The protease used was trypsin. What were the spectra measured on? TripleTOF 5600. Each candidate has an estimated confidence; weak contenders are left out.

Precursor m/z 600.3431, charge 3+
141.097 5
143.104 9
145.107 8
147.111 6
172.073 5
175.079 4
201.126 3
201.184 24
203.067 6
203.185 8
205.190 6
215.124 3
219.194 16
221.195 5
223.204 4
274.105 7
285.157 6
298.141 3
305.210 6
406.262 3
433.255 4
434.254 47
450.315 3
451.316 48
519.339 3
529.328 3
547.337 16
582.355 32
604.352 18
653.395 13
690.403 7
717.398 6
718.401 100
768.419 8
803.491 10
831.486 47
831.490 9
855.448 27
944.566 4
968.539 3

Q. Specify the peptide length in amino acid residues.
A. It contains 11 residues.

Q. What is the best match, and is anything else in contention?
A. [iTRAQ8plex]-EIGNIISDAMK[iTRAQ8plex]
Probability correct: 0.99

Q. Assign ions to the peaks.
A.
b4 718.40
y1 451.32
b1 434.25
b5 831.49
y2 582.36
y5 855.45
b3 604.35
b2 547.34
y3 653.40
a5 803.49
y4 768.42
a4 690.40
internal SD 203.07
intact tag 305.21
internal GN 172.07
b6 944.57
b2-H2O 529.33
y6 968.54
a2 519.34
a1 406.26

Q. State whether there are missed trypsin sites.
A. No, none.